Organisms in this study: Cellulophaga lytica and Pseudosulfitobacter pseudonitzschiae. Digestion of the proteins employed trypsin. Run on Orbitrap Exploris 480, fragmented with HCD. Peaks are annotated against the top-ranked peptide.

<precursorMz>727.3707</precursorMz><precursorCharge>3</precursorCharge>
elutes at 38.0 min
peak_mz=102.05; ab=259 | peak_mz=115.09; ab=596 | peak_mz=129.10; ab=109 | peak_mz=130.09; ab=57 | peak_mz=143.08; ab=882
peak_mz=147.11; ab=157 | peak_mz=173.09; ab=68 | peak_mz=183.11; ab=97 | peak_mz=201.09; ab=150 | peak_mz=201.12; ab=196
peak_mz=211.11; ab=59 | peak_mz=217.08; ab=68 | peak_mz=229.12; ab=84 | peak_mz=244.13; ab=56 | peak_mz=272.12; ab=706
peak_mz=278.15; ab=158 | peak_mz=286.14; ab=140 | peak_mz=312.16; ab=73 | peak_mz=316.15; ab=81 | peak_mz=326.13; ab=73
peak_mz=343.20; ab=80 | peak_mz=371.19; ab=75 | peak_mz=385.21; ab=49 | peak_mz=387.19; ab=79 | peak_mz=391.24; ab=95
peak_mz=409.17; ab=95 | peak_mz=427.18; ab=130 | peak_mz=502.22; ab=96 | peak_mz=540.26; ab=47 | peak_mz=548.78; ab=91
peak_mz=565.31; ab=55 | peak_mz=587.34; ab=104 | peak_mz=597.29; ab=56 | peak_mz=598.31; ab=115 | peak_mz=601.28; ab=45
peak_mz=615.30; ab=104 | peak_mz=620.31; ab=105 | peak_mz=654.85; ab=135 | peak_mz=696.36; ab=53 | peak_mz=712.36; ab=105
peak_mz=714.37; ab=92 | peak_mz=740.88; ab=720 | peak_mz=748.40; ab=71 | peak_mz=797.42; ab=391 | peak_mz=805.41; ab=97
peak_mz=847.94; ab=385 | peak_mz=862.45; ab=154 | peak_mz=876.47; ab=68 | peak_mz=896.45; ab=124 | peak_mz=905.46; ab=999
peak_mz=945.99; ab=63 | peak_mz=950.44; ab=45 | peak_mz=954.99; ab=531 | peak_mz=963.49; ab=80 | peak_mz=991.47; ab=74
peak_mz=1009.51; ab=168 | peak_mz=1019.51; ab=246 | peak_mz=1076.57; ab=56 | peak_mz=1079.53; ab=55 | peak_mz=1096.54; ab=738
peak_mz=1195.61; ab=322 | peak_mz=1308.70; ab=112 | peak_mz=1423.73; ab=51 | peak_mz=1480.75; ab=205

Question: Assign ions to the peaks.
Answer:
- 147.11: y(1)+ +K
- 278.15: y(2)+ +M
- 391.24: y(3)+ +L
- 620.31: y(5)+ +ND
- 748.40: y(6)+ +K
- 862.45: y(7)+ +N
- 1009.51: y(8)+ +F
- 1096.54: y(9)+ +S
- 548.78: y(9)++
- 1195.61: y(10)+ +V
- 598.31: y(10)++
- 1308.70: y(11)+ +L
- 654.85: y(11)++
- 1423.73: y(12)+ +D
- 712.36: y(12)++
- 1480.75: y(13)+ +G
- 740.88: y(13)++
- 797.42: y(14)++ +L
- 847.94: y(15)++ +T
- 905.46: y(16)++ +D
- 954.99: y(17)++ +V
- 1019.51: y(18)++ +E
- 143.08: b(2)+ +AA
- 272.12: b(3)+ +E
- 129.10: y(1)-H2O+
- 130.09: y(1)-NH3+
- 1079.53: y(9)-NH3+
- 540.26: y(9)-NH3++
- 896.45: y(16)-H2O++
- 945.99: y(17)-H2O++
- 115.09: a(2)+
- 244.13: a(3)+
- 173.09: internal-AE-CO
- 201.09: internal-AE
- 201.12: internal-EV-CO
- 211.11: internal-EV-H2O
- 217.08: internal-DT
- 229.12: internal-EV
- 286.14: internal-LGD
- 316.15: internal-VDT
- 385.21: internal-GDLV
- 102.05: imm E

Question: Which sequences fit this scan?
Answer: AAEVDTLGDLVSFNKNDLMK (prob. 99%)

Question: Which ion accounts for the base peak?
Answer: m/z 905.46 is due to y(16)++, that is, the last 16 residues (DTLGDLVSFNKNDLMK), charge 2+.